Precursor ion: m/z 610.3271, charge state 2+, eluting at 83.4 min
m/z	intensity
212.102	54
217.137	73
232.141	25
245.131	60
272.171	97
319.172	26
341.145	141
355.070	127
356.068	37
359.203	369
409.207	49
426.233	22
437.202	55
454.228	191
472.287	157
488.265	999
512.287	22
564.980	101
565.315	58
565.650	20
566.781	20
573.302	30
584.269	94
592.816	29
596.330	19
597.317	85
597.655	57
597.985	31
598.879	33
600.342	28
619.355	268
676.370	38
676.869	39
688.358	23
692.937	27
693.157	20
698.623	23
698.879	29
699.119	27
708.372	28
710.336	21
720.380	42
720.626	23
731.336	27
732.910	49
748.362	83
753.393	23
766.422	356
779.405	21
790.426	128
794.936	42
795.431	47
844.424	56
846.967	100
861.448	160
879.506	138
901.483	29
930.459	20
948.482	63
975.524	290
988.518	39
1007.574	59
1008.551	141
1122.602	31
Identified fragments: y2+ 232.141, y3+ 319.172, y6+ 708.372, y7+ 779.405, y9+ 975.524, y9++ 488.265, b2+ 245.131, b5+ 512.287, b8+ 901.483, b9+ 988.518, y8-NH3+ 861.448, a2+ 217.137
Match: MIPVAEFISGR, probability 95%
Mods: none
Molecular formula: C55H90N14O15S
Mass error: -2.8 ppm
Share of listed intensity explained: 32%
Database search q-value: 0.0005
Order not fixed by the main ion series: M1-I2, P3-V4, E6-I8, G10-R11

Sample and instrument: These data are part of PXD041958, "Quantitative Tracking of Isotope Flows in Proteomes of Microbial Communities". Sample details: organism: acid mine drainage microbial community; material: biofilm; time: time point 0; setting: laboratory bioreactor, 40 °C, aerobic. Proteins were proteolysed with trypsin. The spectra come from LTQ Orbitrap Velos, and fragmentation was by CID.